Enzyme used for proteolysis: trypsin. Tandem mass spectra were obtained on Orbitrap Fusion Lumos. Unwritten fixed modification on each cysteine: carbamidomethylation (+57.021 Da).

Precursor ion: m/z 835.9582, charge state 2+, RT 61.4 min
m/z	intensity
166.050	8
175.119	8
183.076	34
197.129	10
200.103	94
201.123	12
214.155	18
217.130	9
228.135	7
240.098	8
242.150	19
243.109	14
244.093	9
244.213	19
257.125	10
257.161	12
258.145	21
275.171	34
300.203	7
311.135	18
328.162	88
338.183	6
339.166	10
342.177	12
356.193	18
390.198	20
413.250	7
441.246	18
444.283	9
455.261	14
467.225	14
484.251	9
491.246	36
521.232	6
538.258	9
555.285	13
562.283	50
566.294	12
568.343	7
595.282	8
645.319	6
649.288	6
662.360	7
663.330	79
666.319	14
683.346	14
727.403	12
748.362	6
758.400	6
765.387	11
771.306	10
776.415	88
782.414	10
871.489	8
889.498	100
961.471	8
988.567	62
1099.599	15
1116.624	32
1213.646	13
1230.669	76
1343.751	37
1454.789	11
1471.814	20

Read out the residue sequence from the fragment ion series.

The precursor ion at m/z 835.9582 carries charge 2+, so its neutral mass is 1669.902 Da.

y ions read from the C-terminal end; the starting point is water plus a proton (19.018):
y2 275.171: +256.153 = a gap that fits K + Q (order open)
y3 390.198: +115.027 = D
y4 491.246: +101.048 = T
y5 562.283: +71.037 = A
y6 663.330: +101.047 = T
y7 776.415: +113.085 = L/I
y8 889.498: +113.083 = L/I
y9 988.567: +99.069 = V
y10 1116.624: +128.057 = Q
y11 1230.669: +114.045 = N
y12 1343.751: +113.082 = L/I
y13 1471.814: +128.063 = Q
Last y -> MH+ (whole peptide): 199.10 = a gap that fits A + Q (order open)

The b ions, taken from the N-terminus, build up from a proton (1.007):
b2 200.103: +199.096 = a gap that fits A + Q (order open)
b3 328.162: +128.059 = Q
b4 441.246: +113.084 = L/I
b5 555.285: +114.039 = N
b6 683.346: +128.061 = Q
b7 782.414: +99.068 = V

These steps get as far as <gap 199.096>QLNQVLLTATD<gap 256.153>, leaving the gaps open. Leu and Ile weigh the same, so both are written L.

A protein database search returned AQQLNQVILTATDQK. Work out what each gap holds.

The gap of 199.096 is AQ, calculated 199.096.
The gap of 256.153 is QK, calculated 256.154.
Its calculated mass is 1669.900 Da, and the precursor gives 1669.902.

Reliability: confident, 99%
Peak identities: b(2)-NH3 at 183.08, b(2) at 200.10, int QL-CO at 214.16, int LN at 228.14, int QL at 242.15, int NQ at 243.11, int DQ at 244.09, int QQ at 257.13, y(2)-H2O at 257.16, y(2)-NH3 at 258.15, y(2) at 275.17, b(3)-NH3 at 311.14, b(3) at 328.16, int NQV at 342.18, int QLN at 356.19, y(3) at 390.20, a(4) at 413.25, b(4) at 441.25, int LNQV at 455.26, int QQLN at 484.25, y(4) at 491.25, b(5)-NH3 at 538.26, b(5) at 555.29, y(5) at 562.28, y(6)-H2O at 645.32, y(6) at 663.33, b(6)-NH3 at 666.32, b(6) at 683.35, y(13)-H2O^2 at 727.40, y(7)-H2O at 758.40, b(7)-NH3 at 765.39, y(7) at 776.42, b(7) at 782.41, y(8)-H2O at 871.49, y(8) at 889.50, y(9) at 988.57, y(10)-NH3 at 1099.60, y(10) at 1116.62, y(11)-NH3 at 1213.65, y(11) at 1230.67, y(12) at 1343.75, y(13)-NH3 at 1454.79, y(13) at 1471.81